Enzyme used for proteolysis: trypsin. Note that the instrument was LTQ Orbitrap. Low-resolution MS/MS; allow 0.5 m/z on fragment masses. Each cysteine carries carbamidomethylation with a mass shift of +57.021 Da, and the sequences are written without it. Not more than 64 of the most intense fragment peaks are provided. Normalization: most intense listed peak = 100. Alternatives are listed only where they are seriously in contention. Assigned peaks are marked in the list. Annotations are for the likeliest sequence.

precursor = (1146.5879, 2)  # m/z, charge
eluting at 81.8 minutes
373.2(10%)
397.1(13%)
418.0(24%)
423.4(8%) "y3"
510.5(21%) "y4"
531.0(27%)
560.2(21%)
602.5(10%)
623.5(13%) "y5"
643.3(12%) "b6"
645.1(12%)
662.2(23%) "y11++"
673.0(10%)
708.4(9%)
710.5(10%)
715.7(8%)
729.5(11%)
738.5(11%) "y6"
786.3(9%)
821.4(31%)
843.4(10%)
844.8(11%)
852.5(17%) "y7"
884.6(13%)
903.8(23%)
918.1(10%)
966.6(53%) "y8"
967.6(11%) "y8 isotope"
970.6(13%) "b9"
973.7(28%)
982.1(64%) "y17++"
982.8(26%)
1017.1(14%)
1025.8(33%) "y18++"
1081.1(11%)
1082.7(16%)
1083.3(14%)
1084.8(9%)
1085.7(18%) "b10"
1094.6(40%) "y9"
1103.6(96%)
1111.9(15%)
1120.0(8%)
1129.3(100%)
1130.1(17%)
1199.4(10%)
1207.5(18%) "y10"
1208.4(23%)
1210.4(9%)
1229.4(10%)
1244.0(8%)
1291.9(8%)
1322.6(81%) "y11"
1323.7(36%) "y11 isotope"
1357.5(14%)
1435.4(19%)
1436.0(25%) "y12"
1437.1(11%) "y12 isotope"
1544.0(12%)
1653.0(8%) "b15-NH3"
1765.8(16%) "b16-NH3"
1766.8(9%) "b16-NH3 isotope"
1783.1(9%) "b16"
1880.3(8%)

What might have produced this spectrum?
EISPDTTLLDLQNNDISELR[Label:13C(6)] (very strong, 99%)